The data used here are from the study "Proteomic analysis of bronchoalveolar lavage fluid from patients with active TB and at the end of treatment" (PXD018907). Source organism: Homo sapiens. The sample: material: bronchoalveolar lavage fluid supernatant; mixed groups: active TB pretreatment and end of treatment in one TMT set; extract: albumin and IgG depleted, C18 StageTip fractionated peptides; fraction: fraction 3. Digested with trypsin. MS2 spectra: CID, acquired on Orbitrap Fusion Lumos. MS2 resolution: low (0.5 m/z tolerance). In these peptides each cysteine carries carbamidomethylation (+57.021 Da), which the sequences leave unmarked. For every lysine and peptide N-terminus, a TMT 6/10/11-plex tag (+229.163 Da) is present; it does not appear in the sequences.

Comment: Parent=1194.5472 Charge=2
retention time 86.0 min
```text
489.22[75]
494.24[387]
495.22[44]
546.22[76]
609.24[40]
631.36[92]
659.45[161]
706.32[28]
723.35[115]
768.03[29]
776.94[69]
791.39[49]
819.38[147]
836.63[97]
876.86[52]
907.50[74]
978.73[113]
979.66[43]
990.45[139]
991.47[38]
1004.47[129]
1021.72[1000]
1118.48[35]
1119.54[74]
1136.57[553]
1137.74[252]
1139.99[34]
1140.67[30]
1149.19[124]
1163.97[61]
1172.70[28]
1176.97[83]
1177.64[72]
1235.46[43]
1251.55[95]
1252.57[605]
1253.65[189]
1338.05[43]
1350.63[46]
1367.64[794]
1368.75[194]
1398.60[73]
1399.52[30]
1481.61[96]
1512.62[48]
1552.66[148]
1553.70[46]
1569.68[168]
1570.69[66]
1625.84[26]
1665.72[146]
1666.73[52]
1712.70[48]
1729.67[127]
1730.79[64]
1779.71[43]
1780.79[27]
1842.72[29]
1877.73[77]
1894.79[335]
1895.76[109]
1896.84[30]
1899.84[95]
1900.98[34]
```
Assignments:
489.22  b2
494.24  y4
495.22  y4 13C
546.22  b3
609.24  y5
631.36  a4
659.45  b4
706.32  y6-NH3
723.35  y6
791.39  a5
819.38  b5
907.50  y8
990.45  b7
991.47  b7 13C
1004.47  y9-NH3
1021.72  y9 or y18-H2O++
1118.48  y10-H2O
1136.57  y10
1137.74  y10 13C
1235.46  b9-NH3
1251.55  y11
1252.57  b9
1253.65  b9 13C
1350.63  b10-NH3
1367.64  b10
1368.75  b10 13C
1398.60  y12
1399.52  y12 13C
1481.61  b11
1512.62  y13
1552.66  b12
1553.70  b12 13C
1569.68  y14
1570.69  y14 13C
1665.72  b13
1666.73  b13 13C
1712.70  y15-NH3
1729.67  y15
1730.79  y15 13C
1779.71  b14
1780.79  b14 13C
1842.72  y16
1877.73  b15-NH3
1894.79  b15
1895.76  b15 13C
1899.84  y17
1900.98  y17 13C
Interpretation: VCGLCGNFDDNAINDFATR
Probability correct: 0.99
Close rivals: none close
Molecular formula: C97[13C]4H155N28[15N]O34S2
Mass error: -1.6 ppm
Explained intensity: 88%
Bond coverage: 14 of 18
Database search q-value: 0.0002
Neutral mass: 2387.080 Da
Residues whose order the peaks leave open: V1-C2, F16-R19